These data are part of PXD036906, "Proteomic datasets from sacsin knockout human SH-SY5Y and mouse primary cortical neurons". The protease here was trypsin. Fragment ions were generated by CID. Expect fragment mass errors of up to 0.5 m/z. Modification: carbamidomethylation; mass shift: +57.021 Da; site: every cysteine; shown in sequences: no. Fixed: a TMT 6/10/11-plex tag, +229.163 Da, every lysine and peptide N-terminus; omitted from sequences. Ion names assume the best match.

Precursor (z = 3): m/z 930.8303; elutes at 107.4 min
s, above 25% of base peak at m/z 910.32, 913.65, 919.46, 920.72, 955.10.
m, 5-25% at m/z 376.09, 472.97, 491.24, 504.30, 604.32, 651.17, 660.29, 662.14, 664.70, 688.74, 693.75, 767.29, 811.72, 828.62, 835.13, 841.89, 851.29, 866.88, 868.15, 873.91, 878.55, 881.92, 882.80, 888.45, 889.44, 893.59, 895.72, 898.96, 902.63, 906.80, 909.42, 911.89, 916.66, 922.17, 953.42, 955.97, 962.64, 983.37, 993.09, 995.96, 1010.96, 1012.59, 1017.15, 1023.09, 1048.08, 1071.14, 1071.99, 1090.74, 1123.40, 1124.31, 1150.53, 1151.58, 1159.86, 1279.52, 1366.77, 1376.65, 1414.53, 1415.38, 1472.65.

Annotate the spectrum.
{"y1 +K": 376.09, "y2 +D": 491.24, "y3 +I": 604.32, "y4 +Y": 767.29, "y10 2+": 660.29, "y11 +G": 1376.65, "y11 2+": 688.74, "y19 2+": 1151.58, "b8": 1123.40, "b10 +YQ": 1414.53, "b14 2+": 841.89, "b16 2+ +LL": 955.10, "b17 2+ +D": 1012.59, "b19 2+ +YI": 1150.53, "b8 M+1": 1124.31}

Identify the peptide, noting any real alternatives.
FLIYAGNDYQGPGGLLDYIDK - 99%

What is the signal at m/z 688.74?
At m/z 688.74: y11 2+, corresponding to the last 11 residues (GPGGLLDYIDK), charge 2+.

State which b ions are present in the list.
b8, b10, b14, b16, b17 and b19.

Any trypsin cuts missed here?
There are none.